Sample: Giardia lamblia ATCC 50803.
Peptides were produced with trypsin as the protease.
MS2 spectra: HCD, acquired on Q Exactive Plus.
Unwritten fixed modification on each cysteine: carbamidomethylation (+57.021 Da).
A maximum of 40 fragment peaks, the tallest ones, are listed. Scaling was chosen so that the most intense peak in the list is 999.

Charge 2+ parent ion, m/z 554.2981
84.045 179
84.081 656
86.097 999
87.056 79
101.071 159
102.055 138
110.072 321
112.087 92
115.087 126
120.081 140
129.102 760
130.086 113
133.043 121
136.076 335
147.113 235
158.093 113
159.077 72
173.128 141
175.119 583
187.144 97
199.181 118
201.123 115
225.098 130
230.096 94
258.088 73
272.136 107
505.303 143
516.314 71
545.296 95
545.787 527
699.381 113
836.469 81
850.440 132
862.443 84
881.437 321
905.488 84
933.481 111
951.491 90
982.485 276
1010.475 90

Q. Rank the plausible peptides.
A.
#1 RDQLSVYAR - almost certain, 99%

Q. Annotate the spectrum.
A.
  86.10 immonium L/I
  175.12 y1
  545.79 precursor-NH3^2
  136.08 immonium Y
  84.05 immonium Q-NH3
  101.07 immonium Q
  699.38 b6
  158.09 y1-NH3
  933.48 b8
  272.14 b2
  545.30 precursor-H2O^2
  112.09 immonium R-NH3
  951.49 y8
  905.49 a8
  862.44 b7
  836.47 y7

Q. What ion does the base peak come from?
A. For m/z 86.097, the assignment is immonium L/I: the immonium ion of leucine or isoleucine.